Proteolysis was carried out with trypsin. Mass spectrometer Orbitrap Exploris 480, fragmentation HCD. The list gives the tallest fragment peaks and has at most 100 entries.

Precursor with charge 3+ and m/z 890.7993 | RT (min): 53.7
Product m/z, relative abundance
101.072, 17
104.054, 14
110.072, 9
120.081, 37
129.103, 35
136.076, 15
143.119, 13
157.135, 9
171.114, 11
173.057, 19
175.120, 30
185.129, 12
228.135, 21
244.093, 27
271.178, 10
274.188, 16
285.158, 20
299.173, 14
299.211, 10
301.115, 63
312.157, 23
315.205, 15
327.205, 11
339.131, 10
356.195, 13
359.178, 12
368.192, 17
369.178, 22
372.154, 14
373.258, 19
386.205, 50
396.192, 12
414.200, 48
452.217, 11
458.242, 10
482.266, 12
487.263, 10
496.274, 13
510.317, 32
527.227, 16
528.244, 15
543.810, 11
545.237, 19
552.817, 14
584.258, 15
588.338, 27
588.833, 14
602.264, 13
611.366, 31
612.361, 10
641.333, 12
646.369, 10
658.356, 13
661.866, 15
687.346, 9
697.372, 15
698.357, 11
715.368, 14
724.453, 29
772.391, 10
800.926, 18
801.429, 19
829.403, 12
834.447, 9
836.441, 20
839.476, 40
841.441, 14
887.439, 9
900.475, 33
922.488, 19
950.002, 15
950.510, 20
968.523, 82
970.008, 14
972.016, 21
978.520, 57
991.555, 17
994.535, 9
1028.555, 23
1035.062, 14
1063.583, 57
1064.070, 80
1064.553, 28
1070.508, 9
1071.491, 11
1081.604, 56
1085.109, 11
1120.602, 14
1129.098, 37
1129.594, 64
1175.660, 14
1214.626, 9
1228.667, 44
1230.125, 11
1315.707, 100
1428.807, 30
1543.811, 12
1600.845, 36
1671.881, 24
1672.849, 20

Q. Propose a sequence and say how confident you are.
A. {"N[Deamidated]GAGLMGLGVQAGDISFIEDLTHVVR": 0.98}

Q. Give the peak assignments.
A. 101.07 Imm-Q, 104.05 Imm-M, 110.07 Imm-H, 120.08 Imm-F, 143.12 int GL-CO, 171.11 int GL, 173.06 b2, 175.12 y1, 228.14 int VQ, 244.09 b3, 274.19 y2, 285.16 int GVQ, 299.17 int VQA, 301.12 b4, 327.21 int GLGV, 356.20 int GVQA, 359.18 int GLMG, 372.15 int QAGD, 373.26 y3, 386.21 a5, 396.19 b5-H2O, 414.20 b5, 510.32 y4, 527.23 b6-H2O, 545.24 b6, 584.26 b7-H2O, 602.26 b7, 611.37 y5, 658.36 y11++, 724.45 y6, 800.93 y14++, 801.43 y14++ isotope, 836.44 y15++, 839.48 y7, 900.48 y16++, 950.00 y17++, 950.51 y8-H2O, 968.52 y8, 970.01 y18-NH3++, 978.52 y18++, 1035.06 y19++, 1063.58 y20++, 1081.60 y9, 1129.10 y21++, 1129.59 y21++ isotope, 1228.67 y10, 1315.71 y11, 1428.81 y12, 1543.81 y13, 1600.85 y14, 1671.88 y15

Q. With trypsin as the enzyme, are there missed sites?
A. No missed sites.

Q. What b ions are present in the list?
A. b2, b3, b4, b5, b6 and b7.

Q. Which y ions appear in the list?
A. y1, y2, y3, y4, y5, y6, y7, y8, y9, y10, y11, y12, y13, y14, y15, y16, y17, y18, y19, y20 and y21.